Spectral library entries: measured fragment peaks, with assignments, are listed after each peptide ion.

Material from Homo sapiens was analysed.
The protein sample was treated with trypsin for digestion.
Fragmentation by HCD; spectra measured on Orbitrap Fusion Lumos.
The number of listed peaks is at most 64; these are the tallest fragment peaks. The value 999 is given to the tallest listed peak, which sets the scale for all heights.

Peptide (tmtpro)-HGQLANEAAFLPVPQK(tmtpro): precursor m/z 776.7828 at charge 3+
120.081 : 40 immonium F; 169.133 : 70 internal PV-CO; 178.404 : 33
178.411 : 80; 197.128 : 22 internal PV; 211.144 : 16 internal LP
226.118 : 35 internal PQ; 230.113 : 52; 230.170 : 24
244.093 : 30 internal NE; 297.119 : 34 internal ANE-H2O; 300.183 : 20
305.214 : 26 intact tag; 314.181 : 105 b3²⁺; 315.130 : 69 internal ANE
330.206 : 30 y3-NH3²⁺; 338.720 : 346 y3²⁺; 341.186 : 17
356.725 : 36; 370.723 : 105 b4²⁺; 386.167 : 31 internal ANEA
388.288 : 22; 406.241 : 103 b5²⁺; 442.274 : 64 b1
449.266 : 27; 451.321 : 225 y1; 463.263 : 175 b6²⁺
499.296 : 25 b2; 513.787 : 75; 518.778 : 19 b7-H2O²⁺
519.274 : 33 b7-NH3²⁺; 527.784 : 561 b7²⁺; 540.792 : 26
549.305 : 25; 554.297 : 43 b8-H2O²⁺; 554.791 : 87 b8-NH3²⁺
562.353 : 27 y2-NH3; 562.802 : 18; 563.303 : 708 b8²⁺
579.379 : 80 y2; 584.824 : 19; 589.816 : 30 b9-H2O²⁺
590.310 : 59 b9-NH3²⁺; 598.821 : 476 b9²⁺; 627.354 : 97 b3
658.358 : 31; 658.860 : 32; 672.355 : 35 b10²⁺
672.857 : 41 b10²⁺ M+1; 675.429 : 29; 676.432 : 999 y3
740.438 : 108 b4; 811.475 : 165 b5; 872.553 : 347 y5
925.518 : 38 b6; 985.638 : 27 y6; 1054.560 : 45 b7
1125.598 : 50 b8; 1196.635 : 87 b9; 1315.709 : 19 a10
1316.710 : 22 a10 M+1; 1343.704 : 73 b10; 1456.787 : 38 b11
1457.790 : 45 b11 M+1
Confidence in the match: 0.99

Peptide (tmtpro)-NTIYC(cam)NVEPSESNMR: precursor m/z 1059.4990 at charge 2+
117.721 : 16; 125.284 : 13; 139.555 : 14
140.185 : 19; 149.542 : 14; 154.514 : 15
159.439 : 15; 169.325 : 14; 170.885 : 13
175.119 : 28 y1; 178.400 : 46; 178.404 : 570
178.411 : 999; 178.416 : 58; 183.009 : 17
199.790 : 17; 203.311 : 17; 212.090 : 16
215.797 : 16; 230.170 : 24; 300.556 : 16
305.214 : 23 intact tag; 342.098 : 18; 372.099 : 17
397.226 : 16; 419.257 : 42 b1; 451.322 : 20
492.311 : 17 a2; 507.235 : 51 y4; 520.306 : 62 b2
633.390 : 52 b3; 733.398 : 20; 796.457 : 41 b4
803.336 : 23 y7-NH3; 820.362 : 188 y7; 830.495 : 17
850.778 : 21; 929.470 : 35; 931.392 : 18 y8-H2O
949.404 : 48 y8; 1017.475 : 20; 1048.476 : 34 y9
1050.483 : 30; 1050.987 : 66 precursor-NH3²⁺; 1070.527 : 33 b6
1162.510 : 22 y10; 1169.594 : 42 b7; 1298.640 : 69 b8
1322.547 : 47 y11; 1485.606 : 76 y12; 1598.700 : 31 y13
1699.740 : 32 y14; 1814.791 : 23; 1821.789 : 54
1885.356 : 22; 1886.603 : 51; 1886.814 : 23
1887.977 : 22; 1939.830 : 25; 1943.844 : 29
1956.854 : 63; 1957.859 : 88; 1961.864 : 69
1962.876 : 97
Confidence in the match: 0.99

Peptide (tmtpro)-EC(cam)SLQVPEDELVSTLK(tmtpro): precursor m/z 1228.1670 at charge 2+
138.055 : 100; 178.400 : 47; 178.404 : 437
178.411 : 999; 178.416 : 44; 204.086 : 62
230.170 : 115; 233.180 : 34; 274.092 : 41
305.214 : 89 intact tag; 342.130 : 37 internal PED; 388.289 : 32
406.264 : 37 a1; 434.257 : 162 b1; 451.321 : 375 y1
471.172 : 47 internal PEDE; 564.404 : 179 y2; 584.256 : 58 internal PEDEL
594.288 : 73 b2; 665.452 : 115 y3; 680.395 : 37
681.320 : 88 b3; 682.323 : 88; 683.322 : 106 internal PEDELV
752.484 : 294 y4; 767.413 : 49; 794.404 : 154 b4
795.407 : 166; 811.429 : 38; 812.434 : 46
851.552 : 67 y5; 852.556 : 97; 894.469 : 74 a5
895.471 : 80 a5 M+1; 899.500 : 38; 922.463 : 455 b5
923.465 : 561; 964.636 : 34 y6; 965.639 : 48
979.541 : 35; 993.537 : 40 a6; 994.540 : 52
1021.530 : 413 b6; 1022.534 : 628; 1093.680 : 42 y7
1094.682 : 113; 1209.710 : 34; 1210.709 : 35
1220.659 : 88; 1275.669 : 42; 1280.683 : 43
1364.659 : 65; 1417.797 : 37; 1419.803 : 33
1434.800 : 238 y10; 1435.804 : 454; 1436.807 : 567
1492.703 : 37; 1493.698 : 64; 1534.870 : 67
1535.872 : 75; 1606.786 : 48; 1705.852 : 82
1821.030 : 42
Confidence in the match: 0.99

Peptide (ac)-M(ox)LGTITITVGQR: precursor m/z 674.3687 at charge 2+
143.118 : 35; 148.043 : 28; 162.058 : 61 a1
169.134 : 30; 175.119 : 95 y1; 178.403 : 69
178.409 : 668; 187.144 : 52 internal TI-CO; 190.053 : 970 b1
215.139 : 46 internal TI; 226.155 : 80; 244.166 : 39
254.150 : 174 internal LGT-H2O; 256.166 : 89; 272.161 : 112 internal LGT
284.160 : 167; 303.137 : 149 b2; 316.187 : 41 internal TIT
326.146 : 37; 339.239 : 83; 343.173 : 46 y3-NH3
355.197 : 45; 360.159 : 126 b3; 360.199 : 190 y3
367.198 : 40; 367.234 : 32; 442.241 : 28 y4-NH3
443.196 : 166 b4-H2O; 450.235 : 110; 450.271 : 32
450.318 : 69; 451.320 : 284; 459.267 : 118 y4
461.207 : 74 b4; 467.225 : 56; 468.245 : 82
468.282 : 62; 485.236 : 53; 485.788 : 46 y9-H2O²⁺
514.298 : 30 y10-H2O²⁺; 528.285 : 39; 543.288 : 28 y5-NH3
549.387 : 31; 550.389 : 159; 556.280 : 54 b5-H2O
560.315 : 419 y5; 581.329 : 54; 620.423 : 30
621.426 : 137; 633.364 : 38; 639.317 : 35
657.327 : 29 b6-H2O; 730.420 : 42; 732.458 : 39
749.465 : 49; 750.468 : 177; 774.446 : 999 y7
863.552 : 55; 887.530 : 440 y8; 988.577 : 268 y9
1027.588 : 191 y10-H2O; 1045.599 : 544 y10; 1140.672 : 153 y11-H2O
1158.682 : 330 y11
Confidence in the match: 0.99

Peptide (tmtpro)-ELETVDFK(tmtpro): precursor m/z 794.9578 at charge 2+
110.168 : 19; 159.308 : 18; 178.403 : 18
178.409 : 999; 179.169 : 18; 230.170 : 240
232.176 : 42; 233.180 : 86; 305.214 : 125 intact tag
388.288 : 49; 406.262 : 85 a1; 434.257 : 472 b1
451.320 : 316 y1; 519.346 : 47 a2; 547.341 : 201 b2
598.388 : 702 y2; 642.855 : 19; 648.389 : 42 a3
676.384 : 352 b3; 713.415 : 368 y3; 730.980 : 48
733.404 : 35; 749.438 : 31 a4; 759.419 : 79 b4-H2O
762.979 : 35; 772.943 : 21; 777.431 : 294 b4
785.952 : 154 precursor-H2O²⁺; 812.484 : 147 y4; 832.475 : 19
848.504 : 61 a5; 858.489 : 85 b5-H2O; 876.500 : 264 b5
913.531 : 276 y5; 929.204 : 18; 973.517 : 33 b6-H2O
991.526 : 841 b6; 1024.564 : 27 y6-H2O; 1042.574 : 173 y6
1110.600 : 37 a7; 1138.595 : 195 b7; 1155.657 : 260 y7
1156.602 : 25; 1268.627 : 18; 1278.671 : 19
1284.701 : 121; 1341.731 : 27; 1356.736 : 53
1359.745 : 146; 1398.755 : 20; 1409.759 : 52
1410.755 : 101; 1413.768 : 61; 1415.777 : 70
1426.782 : 173; 1427.774 : 615; 1428.771 : 748
1431.645 : 19; 1431.781 : 459; 1432.785 : 540
1433.790 : 725; 1457.769 : 23; 1459.772 : 26
1461.787 : 22
Confidence in the match: 0.99

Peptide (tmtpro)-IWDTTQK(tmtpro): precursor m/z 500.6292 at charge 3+
119.082 : 43; 139.087 : 23; 157.097 : 39
159.092 : 206 immonium W; 167.082 : 36; 171.077 : 25
175.108 : 32; 178.405 : 100; 178.412 : 79
185.092 : 83; 187.087 : 61; 194.648 : 28
195.076 : 30; 195.656 : 40; 199.071 : 85
212.103 : 23 internal TQ-H2O; 226.164 : 38 y1²⁺; 230.114 : 57 internal TQ
230.170 : 88; 233.180 : 31; 272.124 : 34
281.188 : 172; 281.680 : 157 y2-NH3²⁺; 282.109 : 35
285.087 : 54; 290.193 : 36 y2²⁺; 301.678 : 122
302.114 : 54 internal WD; 302.693 : 46; 305.215 : 225 intact tag
332.204 : 26 y3-NH3²⁺; 368.124 : 52; 373.230 : 24
385.151 : 37; 388.289 : 65; 390.304 : 207 a1
417.297 : 33; 418.299 : 960 b1; 434.258 : 27
438.252 : 35; 443.244 : 55; 450.318 : 35
451.321 : 999 y1; 451.757 : 31; 452.250 : 61
482.948 : 26; 487.321 : 26; 560.388 : 24
561.369 : 74 y2-H2O; 562.353 : 396 y2-NH3; 576.383 : 48 a2
579.379 : 513 y2; 590.347 : 151; 604.378 : 337 b2
645.390 : 22; 680.427 : 147 y3; 718.403 : 25
719.405 : 806 b3; 776.426 : 43; 792.458 : 38 a4
802.442 : 260 b4-H2O; 820.453 : 172 b4; 903.489 : 66 b5-H2O
921.500 : 26 b5
Confidence in the match: 0.99